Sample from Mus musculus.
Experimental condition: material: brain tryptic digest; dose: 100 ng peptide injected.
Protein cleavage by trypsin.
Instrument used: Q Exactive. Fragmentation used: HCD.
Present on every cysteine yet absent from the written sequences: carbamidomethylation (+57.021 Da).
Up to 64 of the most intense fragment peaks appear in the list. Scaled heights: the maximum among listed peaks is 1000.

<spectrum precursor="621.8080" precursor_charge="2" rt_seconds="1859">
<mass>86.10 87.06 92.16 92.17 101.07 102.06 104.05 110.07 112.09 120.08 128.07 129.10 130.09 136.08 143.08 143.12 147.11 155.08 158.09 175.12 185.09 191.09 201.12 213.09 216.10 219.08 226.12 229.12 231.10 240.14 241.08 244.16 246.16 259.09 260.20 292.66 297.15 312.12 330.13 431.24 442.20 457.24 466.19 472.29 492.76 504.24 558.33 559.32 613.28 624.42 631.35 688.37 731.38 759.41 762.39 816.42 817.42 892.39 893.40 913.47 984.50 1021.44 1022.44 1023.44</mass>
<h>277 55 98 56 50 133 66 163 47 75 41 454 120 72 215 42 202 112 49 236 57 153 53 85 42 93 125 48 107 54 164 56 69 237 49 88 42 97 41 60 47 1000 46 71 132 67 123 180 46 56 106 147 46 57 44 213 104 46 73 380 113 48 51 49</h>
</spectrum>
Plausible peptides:
  EEAPGAESPSLR (0.99)
Modified residues: none | Elemental formula: C51H83N15O21 | Mass error: +10.2 ppm | Backbone bonds with an ion: 8 of 11 | Protein: Transmembrane and ubiquitin-like domain-containing protein 1 (Tmub1, Q9JMG3) | Residues: 64-75 | Species: Mus musculus | Measured neutral mass: 1241.601 Da
Fragment annotation: 175.12 [y1], 472.29 [y4], 559.32 [y5], 688.37 [y6], 759.41 [y7], 816.42 [y8], 913.47 [y9], 457.24 [y9(2+)], 984.50 [y10], 492.76 [y10(2+)], 259.09 [b2], 330.13 [b3], 158.09 [y1-NH3], 241.08 [b2-H2O], 312.12 [b3-H2O], 466.19 [b5-H2O], 102.06 [a1], 231.10 [a2], 613.28 [precursor-NH3(2+)], 155.08 [internal PG], 185.09 [internal SP], 201.12 [internal SL], 226.12 [internal APG], 297.15 [internal APGA], 442.20 [internal PGAES], 86.10 [immonium L/I], 112.09 [immonium R-NH3]